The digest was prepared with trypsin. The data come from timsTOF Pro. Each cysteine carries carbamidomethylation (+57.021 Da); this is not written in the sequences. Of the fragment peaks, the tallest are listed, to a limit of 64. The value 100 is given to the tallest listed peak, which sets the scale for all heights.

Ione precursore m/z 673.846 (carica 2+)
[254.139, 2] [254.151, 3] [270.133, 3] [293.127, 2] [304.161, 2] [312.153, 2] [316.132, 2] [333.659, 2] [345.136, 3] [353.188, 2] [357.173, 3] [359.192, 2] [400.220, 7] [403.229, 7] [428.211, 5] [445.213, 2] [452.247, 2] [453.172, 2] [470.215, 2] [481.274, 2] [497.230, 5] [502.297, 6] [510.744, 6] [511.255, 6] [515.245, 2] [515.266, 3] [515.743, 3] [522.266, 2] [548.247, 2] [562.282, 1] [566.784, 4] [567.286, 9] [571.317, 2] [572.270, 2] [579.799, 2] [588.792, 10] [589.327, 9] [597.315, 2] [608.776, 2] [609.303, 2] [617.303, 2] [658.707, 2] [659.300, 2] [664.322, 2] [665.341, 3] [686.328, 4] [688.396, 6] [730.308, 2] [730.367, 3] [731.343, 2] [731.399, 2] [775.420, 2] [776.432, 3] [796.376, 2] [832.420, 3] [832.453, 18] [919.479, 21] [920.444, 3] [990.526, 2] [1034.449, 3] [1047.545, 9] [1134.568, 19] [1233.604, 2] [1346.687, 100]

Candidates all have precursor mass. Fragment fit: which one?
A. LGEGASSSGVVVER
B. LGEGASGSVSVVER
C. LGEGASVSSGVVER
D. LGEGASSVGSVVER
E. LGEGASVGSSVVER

Answer B: LGEGASGSVSVVER.

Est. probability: 99%
Peaks accounted for:
* 304.16 = y2
* 357.17 = b4
* 400.22 = a5
* 403.23 = y3
* 428.21 = b5
* 497.23 = b6-H2O
* 502.30 = y4
* 515.25 = b6
* 515.27 = y11-H2O^2+
* 571.32 = y5-H2O
* 572.27 = b7
* 579.80 = y12-H2O^2+
* 588.79 = y12^2+
* 589.33 = y5
* 617.30 = y13^2+
* 659.30 = b8
* 665.34 = precursor-NH3^2+
* 688.40 = y6
* 775.42 = y7
* 832.45 = y8
* 919.48 = y9
* 990.53 = y10
* 1047.55 = y11
* 1233.60 = y13
* 1346.69 = precursor